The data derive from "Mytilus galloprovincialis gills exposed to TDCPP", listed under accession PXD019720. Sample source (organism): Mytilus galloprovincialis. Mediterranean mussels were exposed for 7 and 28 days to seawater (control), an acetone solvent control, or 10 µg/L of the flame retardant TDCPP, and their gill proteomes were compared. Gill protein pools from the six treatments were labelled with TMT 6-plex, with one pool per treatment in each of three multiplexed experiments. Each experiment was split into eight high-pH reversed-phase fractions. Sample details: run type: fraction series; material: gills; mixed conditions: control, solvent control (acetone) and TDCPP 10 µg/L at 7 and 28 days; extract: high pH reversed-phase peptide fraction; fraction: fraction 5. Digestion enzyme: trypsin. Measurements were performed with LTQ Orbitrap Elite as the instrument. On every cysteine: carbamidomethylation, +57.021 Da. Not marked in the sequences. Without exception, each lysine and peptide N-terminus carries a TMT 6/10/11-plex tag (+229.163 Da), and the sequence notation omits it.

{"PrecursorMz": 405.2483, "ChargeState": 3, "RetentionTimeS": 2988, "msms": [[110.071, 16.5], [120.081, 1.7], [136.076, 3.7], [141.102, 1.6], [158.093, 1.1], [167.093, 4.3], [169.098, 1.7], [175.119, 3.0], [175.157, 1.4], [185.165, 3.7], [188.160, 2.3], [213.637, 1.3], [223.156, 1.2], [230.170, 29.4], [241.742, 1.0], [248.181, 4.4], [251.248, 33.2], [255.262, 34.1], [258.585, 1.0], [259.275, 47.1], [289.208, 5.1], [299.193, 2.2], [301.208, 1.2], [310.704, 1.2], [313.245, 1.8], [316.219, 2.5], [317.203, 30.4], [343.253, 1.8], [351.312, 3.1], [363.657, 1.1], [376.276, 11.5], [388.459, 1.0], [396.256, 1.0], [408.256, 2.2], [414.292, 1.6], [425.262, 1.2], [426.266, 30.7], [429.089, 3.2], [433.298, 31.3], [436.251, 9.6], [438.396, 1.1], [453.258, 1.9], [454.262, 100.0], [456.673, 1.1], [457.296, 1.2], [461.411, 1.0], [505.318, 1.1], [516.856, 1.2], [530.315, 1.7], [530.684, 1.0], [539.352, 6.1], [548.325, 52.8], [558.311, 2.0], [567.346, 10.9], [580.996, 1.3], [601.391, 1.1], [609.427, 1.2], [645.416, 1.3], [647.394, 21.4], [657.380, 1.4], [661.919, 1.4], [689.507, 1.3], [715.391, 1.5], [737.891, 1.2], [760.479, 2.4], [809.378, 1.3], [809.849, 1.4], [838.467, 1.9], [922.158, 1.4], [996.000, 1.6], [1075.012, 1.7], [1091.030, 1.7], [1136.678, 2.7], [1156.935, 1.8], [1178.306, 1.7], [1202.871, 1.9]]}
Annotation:
376.28  y1 +K
433.30  y2 +G
548.33  y3 +D
647.39  y4 +V
760.48  y5 +L
317.20  b1 +S
454.26  b2 +H
567.35  b3 +L
838.47  b6 +VDG
530.32  y3-18
436.25  b2-18
289.21  a1
426.27  a2
539.35  a3
110.07  H immonium
230.17  tag ion
Ranking:
1. SHLVDGK [secure, 99%]
Modified residues: only the fixed ones | Elemental formula: C48[13C]8H94N12[15N]2O15 | Share of listed intensity explained: 63% | Backbone bonds with an ion: 6 of 6 | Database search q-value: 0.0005 | Source protein: DnaJ homolog subfamily B member 6 (MGAL_10B043089, A0A8B6E247) | Residues whose order the peaks leave open: none